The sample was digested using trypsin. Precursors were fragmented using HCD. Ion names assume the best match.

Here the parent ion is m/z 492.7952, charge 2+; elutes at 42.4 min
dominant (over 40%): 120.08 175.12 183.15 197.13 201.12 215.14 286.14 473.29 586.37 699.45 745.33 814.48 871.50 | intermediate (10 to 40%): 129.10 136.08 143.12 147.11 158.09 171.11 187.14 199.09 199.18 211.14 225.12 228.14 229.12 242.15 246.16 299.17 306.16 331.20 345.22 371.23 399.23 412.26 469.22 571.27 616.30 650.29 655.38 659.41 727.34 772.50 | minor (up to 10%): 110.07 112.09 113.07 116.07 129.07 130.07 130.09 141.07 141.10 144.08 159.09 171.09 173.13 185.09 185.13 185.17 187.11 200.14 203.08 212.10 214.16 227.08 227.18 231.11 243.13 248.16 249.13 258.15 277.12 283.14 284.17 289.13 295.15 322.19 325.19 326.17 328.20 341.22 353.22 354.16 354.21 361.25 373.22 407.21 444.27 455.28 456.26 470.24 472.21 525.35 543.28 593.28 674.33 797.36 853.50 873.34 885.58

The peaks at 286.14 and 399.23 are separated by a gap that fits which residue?
The residue matching the gap of 113.09 is leucine or isoleucine (L/I), residue mass 113.08.

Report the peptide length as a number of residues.
The peptide has 9 residues.

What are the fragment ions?
y1 at 175.12, y2 at 246.16, y3 at 345.22, y4 at 473.29, y5 at 586.37, y6 at 699.45, y7 at 814.48, y8 at 871.50, b2 at 171.11, b3 at 286.14, b4 at 399.23, y1-NH3 at 158.09, y3-NH3 at 328.20, y4-H2O at 455.28, y4-NH3 at 456.26, y8-H2O at 853.50, a2 at 143.12, a3 at 258.15, a4 at 371.23, internal-QVA at 299.17, internal-LQV at 341.22, internal-LQVA at 412.26, imm R-NH3 at 112.09

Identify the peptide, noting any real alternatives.
  LGDLLQVAR - 99%

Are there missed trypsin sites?
None present.

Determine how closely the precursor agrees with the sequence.
That is an error of -0.5 ppm, since the calculated m/z is 492.7955.

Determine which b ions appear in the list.
b2, b3 and b4.

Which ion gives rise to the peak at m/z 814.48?
Ion: y7. m/z: 814.48. Corresponds to the last 7 residues (DLLQVAR), charge 1+.